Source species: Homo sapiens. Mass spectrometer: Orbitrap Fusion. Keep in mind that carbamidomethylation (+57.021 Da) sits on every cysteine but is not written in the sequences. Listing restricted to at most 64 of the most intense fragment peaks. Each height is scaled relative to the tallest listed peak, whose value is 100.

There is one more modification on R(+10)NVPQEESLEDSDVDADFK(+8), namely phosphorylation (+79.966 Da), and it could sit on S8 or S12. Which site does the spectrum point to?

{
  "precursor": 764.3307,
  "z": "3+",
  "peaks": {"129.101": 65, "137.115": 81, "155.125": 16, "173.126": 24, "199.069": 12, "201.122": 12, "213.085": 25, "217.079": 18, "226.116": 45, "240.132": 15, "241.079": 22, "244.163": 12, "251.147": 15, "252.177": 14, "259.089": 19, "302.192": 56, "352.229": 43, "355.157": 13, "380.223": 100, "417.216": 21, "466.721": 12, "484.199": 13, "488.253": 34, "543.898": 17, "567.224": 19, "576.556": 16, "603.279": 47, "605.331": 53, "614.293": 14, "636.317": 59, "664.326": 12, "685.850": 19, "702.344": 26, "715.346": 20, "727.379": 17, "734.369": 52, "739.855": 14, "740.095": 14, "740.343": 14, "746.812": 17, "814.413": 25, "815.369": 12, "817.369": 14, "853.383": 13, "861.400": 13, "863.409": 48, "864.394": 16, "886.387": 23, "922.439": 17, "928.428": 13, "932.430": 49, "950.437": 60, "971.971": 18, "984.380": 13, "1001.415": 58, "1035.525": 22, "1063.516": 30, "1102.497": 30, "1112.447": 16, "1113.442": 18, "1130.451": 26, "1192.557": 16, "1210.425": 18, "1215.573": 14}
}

Answer: S12 (R(+10)NVPQEESLEDS(ph)DVDADFK(+8)). b8 at 950.437, b9 at 1063.516 and b10 at 1192.557: consistent with S12, not with S8.

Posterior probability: 0.99
Peak assignments: 137.115 y1-H2O; 155.125 y1; 173.126 SL-CO internal; 199.069 ES-H2O internal; 201.122 SL internal; 217.079 ES internal; 226.116 PQ internal; 241.079 EE-H2O internal; 259.089 EE internal; 302.192 y2; 352.229 a3; 355.157 PQE internal; 380.223 b3; 417.216 y3; 466.721 b8-H2O++; 484.199 PQEE internal; 488.253 y4; 603.279 y5; 605.331 b5; 702.344 y6; 734.369 b6; 817.369 y7; 863.409 b7; 886.387 y8-H3PO4; 922.439 a8; 932.430 b8-H2O; 950.437 b8; 984.380 y8; 1001.415 y9-H3PO4; 1035.525 a9; 1063.516 b9; 1130.451 y10-H3PO4; 1192.557 b10; 1210.425 y10-H2O